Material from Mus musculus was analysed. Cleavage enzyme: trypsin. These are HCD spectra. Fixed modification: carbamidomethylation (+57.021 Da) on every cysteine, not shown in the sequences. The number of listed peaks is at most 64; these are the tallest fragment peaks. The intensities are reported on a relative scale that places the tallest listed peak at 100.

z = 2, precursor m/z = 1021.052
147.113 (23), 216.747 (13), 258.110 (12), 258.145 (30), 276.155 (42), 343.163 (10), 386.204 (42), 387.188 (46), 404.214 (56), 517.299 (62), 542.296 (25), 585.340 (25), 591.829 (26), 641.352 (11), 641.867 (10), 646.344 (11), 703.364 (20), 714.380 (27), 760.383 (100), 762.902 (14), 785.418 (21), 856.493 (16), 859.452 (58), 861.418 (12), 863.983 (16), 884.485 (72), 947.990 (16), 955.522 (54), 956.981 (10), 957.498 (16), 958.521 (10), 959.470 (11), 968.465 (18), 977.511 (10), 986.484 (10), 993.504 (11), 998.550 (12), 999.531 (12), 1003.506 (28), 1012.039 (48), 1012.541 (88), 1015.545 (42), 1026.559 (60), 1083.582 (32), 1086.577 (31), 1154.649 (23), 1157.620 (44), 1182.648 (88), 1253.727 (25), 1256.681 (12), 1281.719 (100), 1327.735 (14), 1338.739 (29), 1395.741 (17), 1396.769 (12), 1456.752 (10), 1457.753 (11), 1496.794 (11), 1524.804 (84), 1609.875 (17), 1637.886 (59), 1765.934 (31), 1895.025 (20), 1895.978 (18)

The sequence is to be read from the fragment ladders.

The 2+ precursor at m/z 1021.052 corresponds to a neutral mass of 2040.089 Da.

We read the y series from the C-terminus, starting from water plus a proton (19.018):
y1 147.113: +128.095 = K
y2 276.155: +129.042 = E
y3 404.214: +128.059 = Q
y4 517.299: +113.085 = L/I
y5 646.344: +129.045 = E
y6 703.364: +57.020 = G
y7 760.383: +57.019 = G
y8 859.452: +99.069 = V
y9 958.521: +99.069 = V
y10 1015.545: +57.024 = G
y11 1086.577: +71.032 = A
y12 1157.620: +71.043 = A
y13 1256.681: +99.061 = V
y14 1327.735: +71.054 = A
Delta mass, final y ion to intact peptide (MH+): 713.36 = residues left unassigned

In the b series, reading runs from the N-terminus and begins at a proton (1.007):
b 585.340: +584.333 = residues left unassigned
b 714.380: +129.040 = E
b 785.418: +71.038 = A
b 884.485: +99.067 = V
b 955.522: +71.037 = A
b 1026.559: +71.037 = A
b 1083.582: +57.023 = G
b 1182.648: +99.066 = V
b 1281.719: +99.071 = V
b 1338.739: +57.020 = G
b 1524.804: +186.065 = possibly W, or A + D, or E + G
b 1637.886: +113.082 = L/I
b 1765.934: +128.048 = Q
Step from the final b ion to the whole peptide (MH+ - H2O): 257.15 = possibly E + K, or R + T

These singly charged ions give only part of the sequence: [584.333 Da]EAVAAGVVGGELQEK. L is written for L/I.

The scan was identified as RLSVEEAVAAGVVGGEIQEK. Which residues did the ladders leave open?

584.333: RLSVE, 584.328 by calculation
Whole peptide: calculated 2040.085 Da, measured 2040.089.

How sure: very strong
Annotated peaks: [(760.383, "y7"), (1281.719, "b13"), (1012.541, "precursor-17^2+"), (1182.648, "b12"), (1524.804, "b16"), (884.485, "b8"), (517.299, "y4"), (1026.559, "b10"), (1637.886, "b17"), (859.452, "y8"), (404.214, "y3"), (955.522, "b9"), (1012.039, "precursor-18^2+"), (387.188, "y3-17"), (1157.620, "y12"), (276.155, "y2"), (1015.545, "y10"), (386.204, "y3-18"), (1083.582, "b11"), (1086.577, "y11"), (1765.934, "b18"), (258.145, "y2-18"), (1338.739, "b14"), (714.380, "b6"), (591.829, "b12^2+"), (585.340, "b5"), (542.296, "b11^2+"), (1253.727, "a13"), (147.113, "y1"), (1154.649, "a12"), (785.418, "b7"), (703.364, "y6"), (856.493, "a8"), (947.990, "b19^2+"), (1327.735, "y14"), (762.902, "b16^2+"), (258.110, "internal QE"), (1256.681, "y13"), (646.344, "y5"), (1457.753, "y15 M+1"), (958.521, "y9"), (1456.752, "y15"), (343.163, "internal VGGE")]